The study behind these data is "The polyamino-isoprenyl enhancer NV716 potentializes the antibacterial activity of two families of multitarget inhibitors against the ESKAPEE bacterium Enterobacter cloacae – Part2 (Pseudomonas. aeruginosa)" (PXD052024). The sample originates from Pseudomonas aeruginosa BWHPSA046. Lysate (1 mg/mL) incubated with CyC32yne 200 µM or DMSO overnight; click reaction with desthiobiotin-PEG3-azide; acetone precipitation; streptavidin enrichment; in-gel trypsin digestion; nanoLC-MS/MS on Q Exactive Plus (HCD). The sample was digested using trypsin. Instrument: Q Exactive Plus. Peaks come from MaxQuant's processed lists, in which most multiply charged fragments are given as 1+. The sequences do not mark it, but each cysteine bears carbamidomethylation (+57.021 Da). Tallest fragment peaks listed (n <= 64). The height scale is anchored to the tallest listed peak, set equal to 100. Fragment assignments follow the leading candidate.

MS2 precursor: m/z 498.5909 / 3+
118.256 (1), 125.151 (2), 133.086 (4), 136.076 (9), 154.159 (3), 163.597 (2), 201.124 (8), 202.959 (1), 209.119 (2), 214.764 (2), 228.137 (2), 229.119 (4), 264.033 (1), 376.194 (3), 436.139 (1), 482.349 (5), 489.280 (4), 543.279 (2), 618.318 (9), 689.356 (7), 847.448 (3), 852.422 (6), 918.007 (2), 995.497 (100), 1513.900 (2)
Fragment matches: 376.194 -> y3, 489.280 -> y4, 618.318 -> y5, 689.356 -> y6, 852.422 -> y7, 229.119 -> b2, 543.279 -> b5, 201.124 -> a2, 136.076 -> immonium Y
Match: DLVQSVYAELNSR
P(correct): 0.99
Formula: C64H104N18O23; Calculated monoisotopic mass: 1492.7522 Da; Mass error: -0.9 ppm; Explained intensity: 28%; Bond coverage: 7 of 12; Taxon: Pseudomonas aeruginosa